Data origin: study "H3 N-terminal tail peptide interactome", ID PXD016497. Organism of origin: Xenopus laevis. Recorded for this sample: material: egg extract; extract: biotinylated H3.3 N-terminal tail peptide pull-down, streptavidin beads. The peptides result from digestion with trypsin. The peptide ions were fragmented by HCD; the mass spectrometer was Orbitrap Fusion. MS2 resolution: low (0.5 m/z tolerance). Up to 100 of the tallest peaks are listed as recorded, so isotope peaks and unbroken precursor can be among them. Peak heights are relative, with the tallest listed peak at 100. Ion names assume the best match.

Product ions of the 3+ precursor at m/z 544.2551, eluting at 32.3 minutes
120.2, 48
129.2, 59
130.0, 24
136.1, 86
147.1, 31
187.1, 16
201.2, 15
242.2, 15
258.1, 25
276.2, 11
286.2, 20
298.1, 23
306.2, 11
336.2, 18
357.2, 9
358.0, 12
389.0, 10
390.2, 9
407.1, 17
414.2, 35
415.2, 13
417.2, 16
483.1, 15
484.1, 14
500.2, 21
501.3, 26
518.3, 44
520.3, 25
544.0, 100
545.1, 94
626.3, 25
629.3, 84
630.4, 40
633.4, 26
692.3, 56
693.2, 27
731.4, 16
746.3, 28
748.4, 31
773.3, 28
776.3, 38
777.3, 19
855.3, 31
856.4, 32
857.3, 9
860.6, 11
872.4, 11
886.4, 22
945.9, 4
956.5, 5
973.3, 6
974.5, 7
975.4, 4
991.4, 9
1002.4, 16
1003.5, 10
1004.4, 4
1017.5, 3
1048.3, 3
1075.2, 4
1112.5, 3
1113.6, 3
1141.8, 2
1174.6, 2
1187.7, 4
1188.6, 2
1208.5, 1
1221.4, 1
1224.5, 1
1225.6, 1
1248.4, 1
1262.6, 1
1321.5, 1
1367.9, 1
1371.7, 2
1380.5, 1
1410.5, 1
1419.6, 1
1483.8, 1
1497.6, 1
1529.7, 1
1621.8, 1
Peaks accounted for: y1+ = 147.1, y2+ = 276.2, y3+ = 407.1, y4+ = 520.3, y6+ = 692.3, y7+ = 855.3, y8+ = 1002.4, b2+ = 286.2, b3+ = 414.2, b4+ = 501.3, b5+ = 629.3, b6+ = 776.3, b10+ = 1224.5, y9-H2O+ = 1112.5, b4-H2O+ = 483.1, b5-H2O++ = 306.2, a1+ or y1-H2O+ = 129.2, a2+ or y2-H2O+ = 258.1, b6++ or y3-H2O+ = 389.0, imm. F = 120.2, imm. Y = 136.1, b3+ iso1 = 415.2, b5+ iso1 = 630.4, y6+ iso1 = 693.2, b6+ iso1 = 777.3, y8+ iso1 = 1003.5, b10+ iso1 = 1225.6
Plausible peptides:
- REQSQFYGDLMEK: 0.99
Calculated mass: 1629.7457 Da
Matched intensity: 51%
Bonds covered: 10 of 12
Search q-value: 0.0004
Neutral mass: 1629.743 Da
Stretches of unproven order: R1-E2, G8-D9